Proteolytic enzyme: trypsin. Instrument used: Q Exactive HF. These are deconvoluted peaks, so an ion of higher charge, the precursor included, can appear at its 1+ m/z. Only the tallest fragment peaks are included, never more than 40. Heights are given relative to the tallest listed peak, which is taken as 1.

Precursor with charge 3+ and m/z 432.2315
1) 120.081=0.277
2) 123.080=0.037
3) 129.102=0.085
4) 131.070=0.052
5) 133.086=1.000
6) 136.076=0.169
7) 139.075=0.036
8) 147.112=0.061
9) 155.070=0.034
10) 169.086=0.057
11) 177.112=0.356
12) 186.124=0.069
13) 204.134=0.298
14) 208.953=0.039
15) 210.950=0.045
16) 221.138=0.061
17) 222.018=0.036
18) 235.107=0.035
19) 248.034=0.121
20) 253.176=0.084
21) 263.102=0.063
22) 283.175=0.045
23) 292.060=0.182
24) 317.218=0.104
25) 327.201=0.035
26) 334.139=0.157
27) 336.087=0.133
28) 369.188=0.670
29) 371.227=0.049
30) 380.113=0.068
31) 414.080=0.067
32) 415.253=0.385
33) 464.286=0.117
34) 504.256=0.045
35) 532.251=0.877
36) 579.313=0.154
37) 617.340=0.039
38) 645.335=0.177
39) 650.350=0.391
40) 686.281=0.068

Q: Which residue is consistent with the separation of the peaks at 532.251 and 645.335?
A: The gap equals 113.084 and corresponds to leucine or isoleucine (L/I), which has a residue mass of 113.084.

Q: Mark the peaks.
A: 147.112 [y1 +K], 204.134 [y2 +G], 317.218 [y3 +L], 464.286 [y4 +F], 579.313 [y5 +D], 650.350 [y6 +A], 369.188 [b3 +RPD], 532.251 [b4 +Y], 645.335 [b5 +I], 129.102 [y1-H2O], 186.124 [y2-H2O], 504.256 [a4], 617.340 [a5], 235.107 [int. DF-CO], 263.102 [int. DF], 334.139 [int. ADF], 120.081 [immonium F], 136.076 [immonium Y]

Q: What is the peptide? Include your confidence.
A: RPDYIADFLGK
Confidence: 99%
Other possibilities: none found